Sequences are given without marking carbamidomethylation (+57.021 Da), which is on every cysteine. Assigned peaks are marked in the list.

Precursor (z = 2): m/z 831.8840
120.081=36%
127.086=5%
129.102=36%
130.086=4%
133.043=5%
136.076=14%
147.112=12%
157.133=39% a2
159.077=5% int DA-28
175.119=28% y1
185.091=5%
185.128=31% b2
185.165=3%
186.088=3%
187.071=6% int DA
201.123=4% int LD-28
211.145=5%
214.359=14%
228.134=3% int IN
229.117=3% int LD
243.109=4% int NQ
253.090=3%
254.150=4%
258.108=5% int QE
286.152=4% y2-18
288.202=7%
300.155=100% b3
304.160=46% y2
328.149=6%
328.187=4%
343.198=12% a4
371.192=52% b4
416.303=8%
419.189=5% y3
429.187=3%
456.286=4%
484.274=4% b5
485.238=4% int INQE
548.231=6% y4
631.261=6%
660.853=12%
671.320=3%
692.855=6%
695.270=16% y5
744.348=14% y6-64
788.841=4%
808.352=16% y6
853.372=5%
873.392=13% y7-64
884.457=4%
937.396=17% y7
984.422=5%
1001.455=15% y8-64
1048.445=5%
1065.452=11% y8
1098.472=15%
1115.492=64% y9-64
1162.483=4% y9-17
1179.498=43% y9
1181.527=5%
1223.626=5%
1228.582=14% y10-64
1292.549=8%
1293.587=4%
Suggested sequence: ALDAINQEIM[Oxidation]EDER
Estimated confidence: almost certain
Modified residues: oxidation on M10 | Precursor mass error: -1.9 ppm | Intensity explained: 69% | Cleavages seen: 12 of 13 | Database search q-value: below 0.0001 | Protein's organism: Dreissena polymorpha | Precursor neutral mass: 1661.753 Da | Residues whose order the peaks leave open: A1-L2

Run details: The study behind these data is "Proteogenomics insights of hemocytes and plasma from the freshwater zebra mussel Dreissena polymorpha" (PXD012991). The sample material stems from Dreissena polymorpha. Proteolytic enzyme: trypsin. What were the spectra measured on? Q Exactive.